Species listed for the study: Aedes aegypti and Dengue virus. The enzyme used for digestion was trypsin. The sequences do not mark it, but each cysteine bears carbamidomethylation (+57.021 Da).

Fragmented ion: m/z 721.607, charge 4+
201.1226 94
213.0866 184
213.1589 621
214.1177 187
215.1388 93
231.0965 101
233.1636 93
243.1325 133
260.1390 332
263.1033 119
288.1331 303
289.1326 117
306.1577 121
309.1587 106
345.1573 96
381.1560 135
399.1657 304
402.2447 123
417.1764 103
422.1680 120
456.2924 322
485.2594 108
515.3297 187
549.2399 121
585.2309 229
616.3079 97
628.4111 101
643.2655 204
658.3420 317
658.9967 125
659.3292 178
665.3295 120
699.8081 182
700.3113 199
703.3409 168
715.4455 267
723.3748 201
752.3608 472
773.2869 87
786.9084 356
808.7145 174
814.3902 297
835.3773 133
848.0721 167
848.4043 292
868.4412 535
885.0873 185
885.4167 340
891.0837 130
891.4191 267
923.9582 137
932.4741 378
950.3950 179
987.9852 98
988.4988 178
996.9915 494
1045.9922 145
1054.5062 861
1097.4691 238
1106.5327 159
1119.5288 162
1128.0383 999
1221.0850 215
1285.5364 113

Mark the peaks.
456.2924 -> y4 | 658.3420 -> y10^2+ | 786.9084 -> y12^2+ +KE | 868.4412 -> y13^2+ +Y | 932.4741 -> y14^2+ +Q | 996.9915 -> y15^2+ +E | 1054.5062 -> y16^2+ +D | 703.3409 -> y16^3+ | 1128.0383 -> y17^2+ +F | 752.3608 -> y17^3+ | 1221.0850 -> y18^2+ +W | 814.3902 -> y18^3+ | 848.0721 -> y19^3+ +T | 891.0837 -> y20^3+ +E | 213.1589 -> b2 +VI | 891.4191 -> b7 | 923.9582 -> y14-17^2+ | 987.9852 -> y15-18^2+ | 1045.9922 -> y16-17^2+ | 1119.5288 -> y17-17^2+ | 213.0866 -> ET-18 internal | 215.1388 -> IE-28 internal | 231.0965 -> ET internal | 243.1325 -> IE internal | 260.1390 -> TW-28 internal | 263.1033 -> FD internal | 288.1331 -> TW internal | 399.1657 -> ETW-18 internal | 417.1764 -> ETW internal | 848.4043 -> y19^3+ 13C

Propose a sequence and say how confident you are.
{"VIETWFDEQYKEYFYTREPLAR": "confident"}